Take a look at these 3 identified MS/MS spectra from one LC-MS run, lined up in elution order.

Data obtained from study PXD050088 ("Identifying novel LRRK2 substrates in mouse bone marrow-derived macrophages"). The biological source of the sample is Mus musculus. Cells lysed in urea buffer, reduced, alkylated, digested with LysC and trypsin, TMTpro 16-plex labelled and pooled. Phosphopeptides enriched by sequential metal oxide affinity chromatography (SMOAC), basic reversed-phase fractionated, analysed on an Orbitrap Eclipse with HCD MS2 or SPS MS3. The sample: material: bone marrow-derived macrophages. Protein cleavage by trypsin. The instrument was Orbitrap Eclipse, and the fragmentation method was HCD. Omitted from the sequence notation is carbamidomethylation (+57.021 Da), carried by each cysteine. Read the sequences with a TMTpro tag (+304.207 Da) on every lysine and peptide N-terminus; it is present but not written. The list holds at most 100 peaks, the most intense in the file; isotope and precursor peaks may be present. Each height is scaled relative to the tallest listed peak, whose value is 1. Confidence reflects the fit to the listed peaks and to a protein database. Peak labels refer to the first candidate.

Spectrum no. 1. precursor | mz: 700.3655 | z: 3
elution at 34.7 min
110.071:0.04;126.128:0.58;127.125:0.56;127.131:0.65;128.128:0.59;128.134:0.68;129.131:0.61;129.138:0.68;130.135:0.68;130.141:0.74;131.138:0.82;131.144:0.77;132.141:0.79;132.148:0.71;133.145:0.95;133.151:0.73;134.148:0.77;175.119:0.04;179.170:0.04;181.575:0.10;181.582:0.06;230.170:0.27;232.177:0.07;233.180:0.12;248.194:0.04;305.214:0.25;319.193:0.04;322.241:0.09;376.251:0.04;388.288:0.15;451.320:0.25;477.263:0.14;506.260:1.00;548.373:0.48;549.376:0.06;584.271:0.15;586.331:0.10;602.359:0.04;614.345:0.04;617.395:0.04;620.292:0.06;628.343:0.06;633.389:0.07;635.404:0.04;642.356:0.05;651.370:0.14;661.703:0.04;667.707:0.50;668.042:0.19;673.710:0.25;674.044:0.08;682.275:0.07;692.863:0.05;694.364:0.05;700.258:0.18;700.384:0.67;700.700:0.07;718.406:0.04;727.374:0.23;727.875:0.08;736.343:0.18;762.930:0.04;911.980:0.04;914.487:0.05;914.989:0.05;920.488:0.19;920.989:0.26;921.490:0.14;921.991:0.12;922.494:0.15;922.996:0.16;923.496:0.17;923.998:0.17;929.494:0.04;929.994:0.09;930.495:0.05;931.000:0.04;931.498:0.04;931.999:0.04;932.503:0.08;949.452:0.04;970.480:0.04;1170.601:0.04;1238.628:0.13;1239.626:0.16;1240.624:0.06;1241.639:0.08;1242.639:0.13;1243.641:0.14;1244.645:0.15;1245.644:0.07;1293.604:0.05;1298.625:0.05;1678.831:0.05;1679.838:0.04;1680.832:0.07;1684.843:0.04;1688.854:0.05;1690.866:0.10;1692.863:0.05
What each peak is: 451.320 (y1 +K), 548.373 (y2 +P), 477.263 (b2 +GD), 736.343 (b5 +GSD), 628.343 (b7++ +SK), 692.863 (b8++ +E), 617.395 (y3-H3PO4), 633.389 (y6-H3PO4++), 762.930 (y9-H3PO4++), 727.374 (b9-H3PO4++), 667.707 (p-H3PO4+++), 694.364 (p-H2O+++), 305.214 (tag ion), 126.128 (reporter ion), 127.125 (reporter ion), 127.131 (reporter ion), 128.128 (reporter ion), 128.134 (reporter ion), 129.131 (reporter ion), 129.138 (reporter ion), 130.135 (reporter ion), 130.141 (reporter ion), 131.138 (reporter ion), 131.144 (reporter ion), 132.141 (reporter ion), 132.148 (reporter ion), 133.145 (reporter ion), 133.151 (reporter ion), 134.148 (reporter ion), 549.376 (y2 isotope), 668.042 (p-H3PO4+++ isotope), 727.875 (b9-H3PO4++ isotope)
ID: GDGSDSKES[Phospho]PK 0.98
Modifications: phosphorylation on S9
Calculated monoisotopic mass: 2098.0765 Da
Intensity explained: 65%
Bond coverage: 6 of 10
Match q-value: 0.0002
Source protein: La-related protein 1 (Larp1, Q6ZQ58)
Residues: 185-195
Neutral mass: 2098.075 Da

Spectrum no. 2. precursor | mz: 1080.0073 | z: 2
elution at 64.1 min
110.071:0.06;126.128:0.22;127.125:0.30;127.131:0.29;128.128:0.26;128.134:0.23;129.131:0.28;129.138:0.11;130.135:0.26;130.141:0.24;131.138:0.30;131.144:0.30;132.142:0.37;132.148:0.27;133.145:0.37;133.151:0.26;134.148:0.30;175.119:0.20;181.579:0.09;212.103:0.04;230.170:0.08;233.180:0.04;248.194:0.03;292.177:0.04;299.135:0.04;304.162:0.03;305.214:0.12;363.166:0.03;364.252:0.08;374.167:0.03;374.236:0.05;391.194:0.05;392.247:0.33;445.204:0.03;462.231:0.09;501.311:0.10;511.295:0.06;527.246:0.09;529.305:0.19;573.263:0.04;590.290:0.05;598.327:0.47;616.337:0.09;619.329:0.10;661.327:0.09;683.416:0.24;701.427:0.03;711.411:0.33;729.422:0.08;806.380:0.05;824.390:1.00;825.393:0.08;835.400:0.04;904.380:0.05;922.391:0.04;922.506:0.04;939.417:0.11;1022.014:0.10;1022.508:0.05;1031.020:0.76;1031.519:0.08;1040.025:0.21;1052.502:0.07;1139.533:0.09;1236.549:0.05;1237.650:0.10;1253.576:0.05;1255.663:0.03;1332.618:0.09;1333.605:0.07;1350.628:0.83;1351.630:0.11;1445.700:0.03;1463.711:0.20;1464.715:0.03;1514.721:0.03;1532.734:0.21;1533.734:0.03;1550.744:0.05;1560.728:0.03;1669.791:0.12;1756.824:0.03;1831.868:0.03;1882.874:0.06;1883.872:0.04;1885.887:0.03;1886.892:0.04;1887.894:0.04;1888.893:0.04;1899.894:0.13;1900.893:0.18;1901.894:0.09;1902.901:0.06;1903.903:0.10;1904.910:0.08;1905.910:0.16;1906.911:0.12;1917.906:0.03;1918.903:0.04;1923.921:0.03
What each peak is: 175.119 (y1 +R), 304.162 (y2 +E), 391.194 (y3 +S), 462.231 (y4 +A), 590.290 (y5 +Q), 661.327 (y6 +A), 824.390 (y7 +Y), 939.417 (y8 +D), 1052.502 (y9 +L), 1139.533 (y10 +S), 1253.576 (y11 +N), 1350.628 (y12 +P), 1463.711 (y13 +L), 392.247 (b1 +S), 529.305 (b2 +H), 374.167 (y3-NH3), 445.204 (y4-NH3), 573.263 (y5-NH3), 806.380 (y7-H2O), 922.391 (y8-NH3), 1236.549 (y11-NH3), 1332.618 (y12-H2O), 1445.700 (y13-H2O), 1532.734 (y14-H3PO4), 1669.791 (y15-H3PO4), 835.400 (y15-H3PO4++), 511.295 (b2-H2O), 598.327 (b3-H3PO4), 711.411 (b4-H3PO4), 922.506 (b6-H3PO4), 1237.650 (b9-H3PO4), 619.329 (b9-H3PO4++), 364.252 (a1), 501.311 (a2), 1031.020 (p-H3PO4++), 212.103 (int. PN), 299.135 (int. PNS), 363.166 (int. YAQ), 527.246 (int. PNSLD), 110.071 (imm H), 305.214 (tag ion), 126.128 (reporter ion), 127.125 (reporter ion), 127.131 (reporter ion), 128.128 (reporter ion), 128.134 (reporter ion), 129.131 (reporter ion), 129.138 (reporter ion), 130.135 (reporter ion), 130.141 (reporter ion), 131.138 (reporter ion), 131.144 (reporter ion), 132.142 (reporter ion), 132.148 (reporter ion), 133.145 (reporter ion), 133.151 (reporter ion), 134.148 (reporter ion), 825.393 (y7 isotope), 1031.519 (p-H3PO4++ isotope), 1351.630 (y12 isotope), 1464.715 (y13 isotope), 1533.734 (y14-H3PO4 isotope)
ID: SHS[Phospho]LPNSLDYAQASER 0.99
Modifications: phosphorylation on S3
Calculated monoisotopic mass: 2158.0017 Da
Intensity explained: 80%
Bond coverage: 15 of 15
Source protein: Regulator of microtubule dynamics protein 3 (Rmdn3, Q3UJU9)
Residues: 44-59
Neutral mass: 2158.000 Da

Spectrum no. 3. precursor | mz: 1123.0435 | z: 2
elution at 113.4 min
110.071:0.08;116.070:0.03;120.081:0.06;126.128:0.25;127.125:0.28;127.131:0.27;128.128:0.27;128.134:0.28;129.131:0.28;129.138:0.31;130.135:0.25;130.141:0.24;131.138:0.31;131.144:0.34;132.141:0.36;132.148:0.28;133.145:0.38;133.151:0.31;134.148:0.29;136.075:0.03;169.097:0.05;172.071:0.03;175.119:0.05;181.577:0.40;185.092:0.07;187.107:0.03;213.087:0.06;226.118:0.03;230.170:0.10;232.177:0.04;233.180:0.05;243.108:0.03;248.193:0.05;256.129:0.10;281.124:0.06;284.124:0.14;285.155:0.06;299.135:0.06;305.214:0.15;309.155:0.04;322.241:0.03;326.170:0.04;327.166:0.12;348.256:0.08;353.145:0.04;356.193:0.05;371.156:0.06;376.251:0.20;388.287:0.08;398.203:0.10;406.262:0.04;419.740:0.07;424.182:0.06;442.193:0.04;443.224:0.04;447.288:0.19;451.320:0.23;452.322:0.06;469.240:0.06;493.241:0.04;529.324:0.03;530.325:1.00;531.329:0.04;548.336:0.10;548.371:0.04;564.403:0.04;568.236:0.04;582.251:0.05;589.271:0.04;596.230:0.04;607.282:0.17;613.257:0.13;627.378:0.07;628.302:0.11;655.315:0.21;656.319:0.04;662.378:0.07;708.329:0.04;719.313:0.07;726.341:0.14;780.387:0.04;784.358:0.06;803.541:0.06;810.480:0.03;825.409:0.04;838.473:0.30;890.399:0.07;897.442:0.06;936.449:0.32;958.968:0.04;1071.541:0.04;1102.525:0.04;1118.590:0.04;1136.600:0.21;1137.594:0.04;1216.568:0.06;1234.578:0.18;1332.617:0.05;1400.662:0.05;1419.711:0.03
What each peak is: 116.070 (y1 +P), 187.107 (y2 +A), 376.251 (b1 +A), 447.288 (b2 +A), 628.302 (b3 +T[Phospho]), 936.449 (b6 +PPN), 1234.578 (b9 +PSN), 169.097 (y2-H2O), 825.409 (y9-H2O), 530.325 (b3-H3PO4), 627.378 (b4-H3PO4), 838.473 (b6-H3PO4), 1102.525 (b8-H2O), 1136.600 (b9-H3PO4), 1216.568 (b9-H2O), 1419.711 (b12-H3PO4), 348.256 (a1), 243.108 (int. AGN), 281.124 (int. NPS-H2O), 284.124 (int. PAD), 285.155 (int. GNL), 299.135 (int. NPS), 309.155 (int. PPN), 356.193 (int. AGNL), 371.156 (int. PADS), 442.193 (int. PADSA), 493.241 (int. PPNPS), 582.251 (int. PSNPAD), 607.282 (int. PPNPSN), 305.214 (tag ion), 126.128 (reporter ion), 127.125 (reporter ion), 127.131 (reporter ion), 128.128 (reporter ion), 128.134 (reporter ion), 129.131 (reporter ion), 129.138 (reporter ion), 130.135 (reporter ion), 130.141 (reporter ion), 131.138 (reporter ion), 131.144 (reporter ion), 132.141 (reporter ion), 132.148 (reporter ion), 133.145 (reporter ion), 133.151 (reporter ion), 134.148 (reporter ion), 531.329 (b3-H3PO4 isotope), 1137.594 (b9-H3PO4 isotope)
ID: AAT[Phospho]PPNPSNPADSAGNLVAP 0.99
Modifications: phosphorylation on T3
Calculated monoisotopic mass: 2244.0748 Da
Intensity explained: 70%
Bond coverage: 7 of 19
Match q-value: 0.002
Source protein: BAG family molecular chaperone regulator 3 (Bag3, Q9JLV1)
Residues: 558-577
Neutral mass: 2244.072 Da